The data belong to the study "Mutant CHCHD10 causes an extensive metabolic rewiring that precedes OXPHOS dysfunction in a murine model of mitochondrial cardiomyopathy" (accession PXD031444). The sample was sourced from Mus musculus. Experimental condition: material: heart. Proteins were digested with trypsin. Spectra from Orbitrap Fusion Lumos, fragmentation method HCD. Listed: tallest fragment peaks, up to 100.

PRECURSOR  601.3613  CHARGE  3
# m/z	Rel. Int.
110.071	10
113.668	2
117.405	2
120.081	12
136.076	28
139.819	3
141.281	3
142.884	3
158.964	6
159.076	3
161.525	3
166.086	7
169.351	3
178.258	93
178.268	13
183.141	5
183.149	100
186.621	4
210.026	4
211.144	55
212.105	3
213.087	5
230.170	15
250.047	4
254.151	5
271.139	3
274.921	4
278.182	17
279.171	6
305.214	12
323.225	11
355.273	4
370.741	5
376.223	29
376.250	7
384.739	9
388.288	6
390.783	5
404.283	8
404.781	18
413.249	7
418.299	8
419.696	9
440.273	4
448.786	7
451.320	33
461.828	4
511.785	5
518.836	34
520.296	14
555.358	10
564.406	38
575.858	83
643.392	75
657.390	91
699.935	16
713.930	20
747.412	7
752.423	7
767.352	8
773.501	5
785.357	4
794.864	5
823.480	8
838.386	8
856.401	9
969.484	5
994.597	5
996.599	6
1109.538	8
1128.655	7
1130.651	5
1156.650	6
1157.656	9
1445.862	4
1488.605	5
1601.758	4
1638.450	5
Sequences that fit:
1) [TMTpro]-AK[TMTpro]IDNYIPIF: 99%
Modified residues: a TMTpro tag on the N-terminus and a TMTpro tag on K2; Monoisotopic mass: 1801.0635 Da; Mass error: -0.8 ppm; Bond coverage: 8 of 9; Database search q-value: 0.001; Observed mass: 1801.062 Da
Explained peaks:
- F immonium, 120.081
- Y immonium, 136.076
- y1, 166.086
- y2, 279.171
- whole tag, 305.214
- y3, 376.223
- b1, 376.250
- b2++, 404.781
- b4++, 518.836
- b5++, 575.858
- b6++, 657.390
- b7++, 713.930